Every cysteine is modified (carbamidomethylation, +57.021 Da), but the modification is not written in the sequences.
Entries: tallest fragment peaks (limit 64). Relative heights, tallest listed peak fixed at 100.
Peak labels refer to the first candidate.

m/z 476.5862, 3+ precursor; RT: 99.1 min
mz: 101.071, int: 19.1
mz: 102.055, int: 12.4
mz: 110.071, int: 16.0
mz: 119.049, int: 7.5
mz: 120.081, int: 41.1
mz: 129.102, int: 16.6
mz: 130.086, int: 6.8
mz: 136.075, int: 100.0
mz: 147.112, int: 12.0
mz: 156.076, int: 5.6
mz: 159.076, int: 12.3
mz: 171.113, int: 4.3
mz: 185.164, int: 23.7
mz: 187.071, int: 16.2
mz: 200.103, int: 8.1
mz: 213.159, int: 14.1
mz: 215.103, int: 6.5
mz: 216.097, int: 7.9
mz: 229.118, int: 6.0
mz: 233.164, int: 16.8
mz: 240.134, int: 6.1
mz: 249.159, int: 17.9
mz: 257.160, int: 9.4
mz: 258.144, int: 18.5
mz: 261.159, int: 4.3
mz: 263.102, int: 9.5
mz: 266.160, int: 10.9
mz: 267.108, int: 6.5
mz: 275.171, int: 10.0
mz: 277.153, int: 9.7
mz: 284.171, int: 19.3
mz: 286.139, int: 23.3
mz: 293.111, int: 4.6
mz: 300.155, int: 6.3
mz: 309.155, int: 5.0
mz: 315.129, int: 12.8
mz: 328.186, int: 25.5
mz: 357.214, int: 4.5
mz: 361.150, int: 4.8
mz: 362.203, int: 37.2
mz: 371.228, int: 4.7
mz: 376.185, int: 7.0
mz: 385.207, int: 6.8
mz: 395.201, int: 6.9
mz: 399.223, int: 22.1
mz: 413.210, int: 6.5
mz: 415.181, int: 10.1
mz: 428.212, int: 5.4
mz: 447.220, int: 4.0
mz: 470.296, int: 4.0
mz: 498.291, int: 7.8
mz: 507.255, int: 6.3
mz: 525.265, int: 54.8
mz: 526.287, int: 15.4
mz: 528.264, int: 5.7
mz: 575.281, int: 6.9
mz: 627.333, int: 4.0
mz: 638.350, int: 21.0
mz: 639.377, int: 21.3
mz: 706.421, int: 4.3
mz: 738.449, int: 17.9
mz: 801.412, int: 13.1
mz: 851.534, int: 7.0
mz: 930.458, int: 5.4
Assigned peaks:
| m/z | ion |
|---|---|
| 147.112 | y(1) +K |
| 275.171 | y(2) +Q |
| 362.203 | y(3) +S |
| 525.265 | y(4) +Y |
| 638.350 | y(5) +L |
| 801.412 | y(6) +Y |
| 930.458 | y(7) +E |
| 213.159 | b(2) +IV |
| 328.186 | b(3) +D |
| 399.223 | b(4) +A |
| 498.291 | b(5) +V |
| 627.333 | b(6) +E |
| 129.102 | y(1)-H2O |
| 130.086 | y(1)-NH3 |
| 257.160 | y(2)-H2O |
| 258.144 | y(2)-NH3 |
| 507.255 | y(4)-H2O |
| 185.164 | a(2) |
| 371.228 | a(4) |
| 470.296 | a(5) |
| 159.076 | internal-DA-CO |
| 171.113 | internal-AV |
| 187.071 | internal-DA |
| 215.103 | internal-VD |
| 216.097 | internal-SQ |
| 229.118 | internal-VE |
| 249.159 | internal-YL-CO |
| 277.153 | internal-YL |
| 286.139 | internal-VDA |
| 293.111 | internal-EY |
| 300.155 | internal-AVE |
| 385.207 | internal-VDAV |
| 415.181 | internal-DAVE |
| 101.071 | immonium Q |
| 102.055 | immonium E |
| 136.075 | immonium Y |
Call: IVDAVEYLYSQK
Estimated probability: 99%
Runners-up: n/a
Formula: C66H102N14O21
Bonds covered: 10 of 11
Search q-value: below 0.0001
Source protein: PTGR3 (MEDL_757, A0A8S3PQQ4)
Location: 623-634
Species: Mytilus edulis
Precursor neutral mass: 1426.737 Da
Order not shown by the fragments: I1-V2

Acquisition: The specimen is from Mytilus edulis. The sample: material: digestive gland mitochondria; extract: phosphoprotein enrichment; treatment: normoxic control. The sample was digested using trypsin. Measured on Q Exactive.